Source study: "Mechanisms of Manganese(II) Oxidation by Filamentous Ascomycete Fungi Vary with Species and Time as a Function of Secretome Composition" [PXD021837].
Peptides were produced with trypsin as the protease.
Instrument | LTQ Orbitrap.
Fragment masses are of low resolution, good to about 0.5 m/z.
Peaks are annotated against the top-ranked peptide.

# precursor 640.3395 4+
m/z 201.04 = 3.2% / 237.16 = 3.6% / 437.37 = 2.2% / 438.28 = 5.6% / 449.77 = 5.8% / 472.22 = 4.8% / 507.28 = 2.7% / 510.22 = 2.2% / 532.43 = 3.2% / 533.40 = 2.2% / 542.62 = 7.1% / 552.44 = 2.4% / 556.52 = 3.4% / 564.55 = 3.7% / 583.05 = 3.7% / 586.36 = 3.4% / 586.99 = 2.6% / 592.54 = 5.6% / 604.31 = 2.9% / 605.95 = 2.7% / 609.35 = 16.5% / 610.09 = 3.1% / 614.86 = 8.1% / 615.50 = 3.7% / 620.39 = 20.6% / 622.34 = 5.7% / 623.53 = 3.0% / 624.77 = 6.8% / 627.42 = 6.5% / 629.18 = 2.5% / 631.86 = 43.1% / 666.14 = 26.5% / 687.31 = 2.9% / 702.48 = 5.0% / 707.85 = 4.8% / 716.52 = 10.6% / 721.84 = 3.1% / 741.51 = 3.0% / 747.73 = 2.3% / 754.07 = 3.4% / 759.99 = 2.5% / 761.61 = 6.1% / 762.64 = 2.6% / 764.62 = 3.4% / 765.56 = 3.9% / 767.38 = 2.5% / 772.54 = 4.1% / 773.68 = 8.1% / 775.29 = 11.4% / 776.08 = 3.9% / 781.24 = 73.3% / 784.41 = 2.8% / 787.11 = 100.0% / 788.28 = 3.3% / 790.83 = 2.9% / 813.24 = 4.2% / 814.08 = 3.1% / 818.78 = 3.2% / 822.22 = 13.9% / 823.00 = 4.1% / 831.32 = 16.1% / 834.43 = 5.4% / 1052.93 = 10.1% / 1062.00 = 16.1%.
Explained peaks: 761.61 -> y6, 609.35 -> y10++, 666.14 -> y11++, 716.52 -> y12++, 773.68 -> y13++, 831.32 -> y14++, 1062.00 -> y18++, 787.11 -> y20+++, 201.04 -> b2, 437.37 -> b4, 784.41 -> b7, 614.86 -> b11++, 822.22 -> y14-H2O++, 1052.93 -> y18-H2O++ or y18-NH3++, 762.64 -> y6 isotope
Ranked matches:
1) SIVHPSYNS(fo)NTLNNDIM(ox)LIKLK | 85%
Modifications: formylation on S9 and oxidation on M17
Chemical formula: C112H184N30O36S
Precursor error: +3.1 ppm
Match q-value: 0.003
From protein: Serine protease 1 (PRSS1, P00760)
Residues: 93-114
Precursor neutral mass: 2557.329 Da